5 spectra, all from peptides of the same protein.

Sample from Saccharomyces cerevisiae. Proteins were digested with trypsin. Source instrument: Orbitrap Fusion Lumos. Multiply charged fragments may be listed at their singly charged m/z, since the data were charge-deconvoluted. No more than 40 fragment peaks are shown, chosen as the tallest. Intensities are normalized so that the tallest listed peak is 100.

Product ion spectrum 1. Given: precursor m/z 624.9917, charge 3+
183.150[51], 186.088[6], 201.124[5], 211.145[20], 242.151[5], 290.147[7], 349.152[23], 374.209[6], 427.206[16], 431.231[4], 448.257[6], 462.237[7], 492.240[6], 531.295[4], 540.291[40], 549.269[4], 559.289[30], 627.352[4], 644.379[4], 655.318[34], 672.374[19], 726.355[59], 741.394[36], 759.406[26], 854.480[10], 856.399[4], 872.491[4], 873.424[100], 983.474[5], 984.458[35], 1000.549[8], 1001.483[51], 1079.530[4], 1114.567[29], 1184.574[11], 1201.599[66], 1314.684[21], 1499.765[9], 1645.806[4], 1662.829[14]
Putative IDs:
#1 PIYGQISLQFADLHDR (0.99)
What each peak is:
183.150 → a2
186.088 → internal-GQ
201.124 → internal-IS
211.145 → b2
242.151 → internal-QI
290.147 → y2
349.152 → internal-YGQ
374.209 → b3
427.206 → y3
431.231 → b4
462.237 → internal-IYGQ
492.240 → y8-H2O²⁺
531.295 → a5
540.291 → y4
549.269 → y9-NH3²⁺
559.289 → b5
644.379 → a6
655.318 → y5
672.374 → b6
726.355 → y6
741.394 → b7-H2O
759.406 → b7
854.480 → b8-H2O
856.399 → y7-NH3
872.491 → b8
873.424 → y7
983.474 → y8-H2O
984.458 → y8-NH3
1000.549 → b9
1001.483 → y8
1114.567 → y9
1184.574 → y10-NH3
1201.599 → y10
1314.684 → y11
1499.765 → y13
1645.806 → y14-NH3
1662.829 → y14

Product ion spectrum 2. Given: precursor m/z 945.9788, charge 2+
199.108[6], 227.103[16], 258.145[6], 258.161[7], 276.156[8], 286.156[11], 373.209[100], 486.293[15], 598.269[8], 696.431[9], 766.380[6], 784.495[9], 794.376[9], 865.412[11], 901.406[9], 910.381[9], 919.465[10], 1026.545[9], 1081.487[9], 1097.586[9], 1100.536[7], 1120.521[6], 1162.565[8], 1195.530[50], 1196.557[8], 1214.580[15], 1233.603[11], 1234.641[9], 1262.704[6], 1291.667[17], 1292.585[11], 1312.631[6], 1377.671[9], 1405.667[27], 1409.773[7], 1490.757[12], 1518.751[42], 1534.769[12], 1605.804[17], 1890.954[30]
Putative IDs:
#1 VWAGWGHASENPLLPEK (0.99)
What each peak is:
199.108 → internal-PE-CO
227.103 → internal-PE
258.145 → y2-H2O
258.161 → a2
276.156 → y2
286.156 → b2
373.209 → y3
486.293 → y4
598.269 → b11²⁺
696.431 → y6
766.380 → a7
794.376 → b7
865.412 → b8
1026.545 → y9
1081.487 → b10
1097.586 → y10
1195.530 → b11
1234.641 → y11
1291.667 → y12
1292.585 → b12
1377.671 → a13
1405.667 → b13
1490.757 → a14
1518.751 → b14
1534.769 → y14
1605.804 → y15
1890.954 → p

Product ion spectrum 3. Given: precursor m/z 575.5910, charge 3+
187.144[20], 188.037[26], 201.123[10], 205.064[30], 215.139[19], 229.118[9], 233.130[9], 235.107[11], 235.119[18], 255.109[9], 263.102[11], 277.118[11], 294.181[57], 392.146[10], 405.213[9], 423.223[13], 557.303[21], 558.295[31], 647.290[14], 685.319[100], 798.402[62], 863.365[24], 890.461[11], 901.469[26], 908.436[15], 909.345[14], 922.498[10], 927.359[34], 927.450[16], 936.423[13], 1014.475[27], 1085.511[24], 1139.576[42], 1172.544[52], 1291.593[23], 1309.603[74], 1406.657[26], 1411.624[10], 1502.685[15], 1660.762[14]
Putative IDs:
#1 GM(ox)NPHSASEIDFEFK (0.99)
What each peak is:
201.123 → internal-ID-CO
205.064 → b2
229.118 → internal-ID
235.107 → internal-DF-CO
235.119 → internal-PH
255.109 → b3-CH4SO
263.102 → internal-DF
277.118 → internal-FE
294.181 → y2
392.146 → internal-DFE
405.213 → y3-H2O
423.223 → y3
647.290 → b7-CH4SO
685.319 → y5
798.402 → y6
863.365 → b9-CH4SO
909.345 → b9-H2O
927.359 → b9
927.450 → y7
1014.475 → y8
1085.511 → y9
1172.544 → y10
1291.593 → y11-H2O
1309.603 → y11
1406.657 → y12
1502.685 → y13-H2O

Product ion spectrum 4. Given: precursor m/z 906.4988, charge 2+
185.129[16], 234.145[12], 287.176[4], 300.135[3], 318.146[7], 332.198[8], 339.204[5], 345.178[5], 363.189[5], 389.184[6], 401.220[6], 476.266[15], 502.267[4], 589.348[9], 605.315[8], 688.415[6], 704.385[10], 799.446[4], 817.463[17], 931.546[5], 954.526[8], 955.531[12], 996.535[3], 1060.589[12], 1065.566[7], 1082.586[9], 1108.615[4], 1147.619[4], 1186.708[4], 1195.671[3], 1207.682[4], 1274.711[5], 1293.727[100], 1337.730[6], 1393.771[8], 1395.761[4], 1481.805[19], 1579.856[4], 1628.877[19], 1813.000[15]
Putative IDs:
#1 AIFSTPLQHIVELESK (0.99)
What each peak is:
185.129 → b2
234.145 → y2
332.198 → b3
339.204 → internal-PLQ
345.178 → y3-H2O
363.189 → y3
401.220 → b4-H2O
476.266 → internal-PLQH
502.267 → b5-H2O
589.348 → internal-PLQHI
605.315 → y5
688.415 → internal-PLQHIV
704.385 → y6
817.463 → y7
954.526 → y8
1065.566 → y9-NH3
1082.586 → y9
1108.615 → b10
1195.671 → y10
1207.682 → b11
1274.711 → y11-H2O
1393.771 → y12

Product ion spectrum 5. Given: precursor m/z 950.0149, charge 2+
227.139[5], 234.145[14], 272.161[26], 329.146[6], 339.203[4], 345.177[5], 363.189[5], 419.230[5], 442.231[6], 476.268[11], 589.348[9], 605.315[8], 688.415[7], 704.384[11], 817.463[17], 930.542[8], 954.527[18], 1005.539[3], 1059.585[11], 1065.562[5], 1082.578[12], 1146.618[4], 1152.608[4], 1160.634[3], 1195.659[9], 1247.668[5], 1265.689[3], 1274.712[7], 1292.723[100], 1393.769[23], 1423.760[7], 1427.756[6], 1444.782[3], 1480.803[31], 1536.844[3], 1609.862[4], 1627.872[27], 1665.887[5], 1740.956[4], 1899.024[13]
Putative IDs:
#1 SAIFSTPLQHIVELESK (0.99)
What each peak is:
234.145 → y2
272.161 → b3
339.203 → internal-PLQ
345.177 → y3-H2O
363.189 → y3
419.230 → b4
476.268 → y4
589.348 → internal-PLQHI
605.315 → y5
688.415 → internal-PLQHIV
704.384 → y6
817.463 → y7
954.527 → y8
1065.562 → y9-NH3
1195.659 → b11
1274.712 → y11-H2O
1292.723 → y11
1393.769 → y12
1423.760 → b13
1480.803 → y13
1536.844 → b14
1609.862 → y14-H2O
1627.872 → y14
1665.887 → b15
1740.956 → y15
1899.024 → p

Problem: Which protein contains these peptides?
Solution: Acetyl-CoA carboxylase (ACC1, Q00955).